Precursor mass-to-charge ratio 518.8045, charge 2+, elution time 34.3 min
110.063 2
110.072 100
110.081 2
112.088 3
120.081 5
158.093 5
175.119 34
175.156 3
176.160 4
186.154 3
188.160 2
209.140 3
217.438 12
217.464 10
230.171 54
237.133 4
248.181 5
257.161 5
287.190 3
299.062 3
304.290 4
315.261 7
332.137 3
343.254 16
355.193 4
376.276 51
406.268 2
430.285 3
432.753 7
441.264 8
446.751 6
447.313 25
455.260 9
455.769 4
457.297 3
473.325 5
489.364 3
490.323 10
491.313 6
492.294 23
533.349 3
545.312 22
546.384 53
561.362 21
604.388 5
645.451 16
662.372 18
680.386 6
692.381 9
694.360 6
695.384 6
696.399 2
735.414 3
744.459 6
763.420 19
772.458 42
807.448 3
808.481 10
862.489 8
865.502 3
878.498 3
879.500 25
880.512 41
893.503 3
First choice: [TMT6plex]-LSDFGIR - 90%
Modifications: a TMT 6/10/11-plex tag on the N-terminus
Formula: C44[13C]4H78N11[15N]O13
Calculated monoisotopic mass: 1035.5916 Da
Matched intensity: 25%
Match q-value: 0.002
Species: Rattus norvegicus
Order not shown by the fragments: G5-I6
Assignments: 112.088 -> immonium R-NH3; 120.081 -> immonium F; 158.093 -> y1-NH3; 175.119 -> y1; 230.171 -> whole tag; 315.261 -> a1; 343.254 -> b1; 430.285 -> b2; 492.294 -> y4; 545.312 -> b3; 692.381 -> b4; 694.360 -> y6; 862.489 -> b6
Further peaks fit a co-eluting peptide: [TMT6plex]-IFAPNHVVAK[TMT6plex], charge 3, m/z 518.66; its peaks: 376.276 -> y1; 447.313 -> y2; 490.323 -> b2; 546.384 -> y3; 561.362 -> b3; 645.451 -> y4; 772.458 -> b5

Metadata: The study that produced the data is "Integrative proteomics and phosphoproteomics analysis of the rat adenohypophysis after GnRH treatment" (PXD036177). The specimen is from Rattus norvegicus. Conditions of this sample: material: adenohypophysis; multiplexed conditions: negative control and GnRH (gonadorelin) treated. Enzyme: trypsin. These are HCD spectra acquired on Q Exactive HF.